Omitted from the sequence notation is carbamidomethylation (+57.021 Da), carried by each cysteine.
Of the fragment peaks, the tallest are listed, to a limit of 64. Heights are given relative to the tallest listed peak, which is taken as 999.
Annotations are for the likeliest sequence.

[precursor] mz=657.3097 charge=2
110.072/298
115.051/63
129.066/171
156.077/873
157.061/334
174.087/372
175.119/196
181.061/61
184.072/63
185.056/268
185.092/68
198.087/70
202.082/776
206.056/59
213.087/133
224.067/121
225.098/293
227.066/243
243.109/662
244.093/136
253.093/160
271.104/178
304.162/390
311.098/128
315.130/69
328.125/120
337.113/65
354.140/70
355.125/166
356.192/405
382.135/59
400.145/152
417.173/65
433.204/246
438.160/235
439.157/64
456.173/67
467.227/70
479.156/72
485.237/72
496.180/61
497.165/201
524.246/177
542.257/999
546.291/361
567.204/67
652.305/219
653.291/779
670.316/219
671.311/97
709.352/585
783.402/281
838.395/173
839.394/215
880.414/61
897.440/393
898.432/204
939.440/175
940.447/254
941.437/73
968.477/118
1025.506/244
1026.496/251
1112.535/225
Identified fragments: 156.077 y1, 243.109 y2, 356.192 y3, 485.237 y4, 542.257 y5, 670.316 y6, 783.402 y7, 897.440 y8, 968.477 y9, 1025.506 y10, 1112.535 y11, 202.082 b2, 417.173 b5, 225.098 y2-H2O, 467.227 y4-H2O, 524.246 y5-H2O, 652.305 y6-H2O, 653.291 y6-NH3, 880.414 y8-NH3, 184.072 b2-H2O, 185.056 b2-NH3, 271.104 b3-H2O, 328.125 b4-H2O, 400.145 b5-NH3, 174.087 a2, 129.066 internal GA, 315.130 internal QGE, 110.072 H immonium
Likeliest peptide: NSSGANLQGELSH
Estimated probability: 99%
Runners-up: none
Mods: none; Theoretical neutral mass: 1312.6008 Da; Protein: Zinc finger ZZ-type and EF-hand domain-containing protein 1 (ZZEF1, O43149); Residues: 142-154; Organism: Homo sapiens; Stretches of unproven order: N1-S2

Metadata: Sample origin: Homo sapiens. Peptides were fragmented with HCD.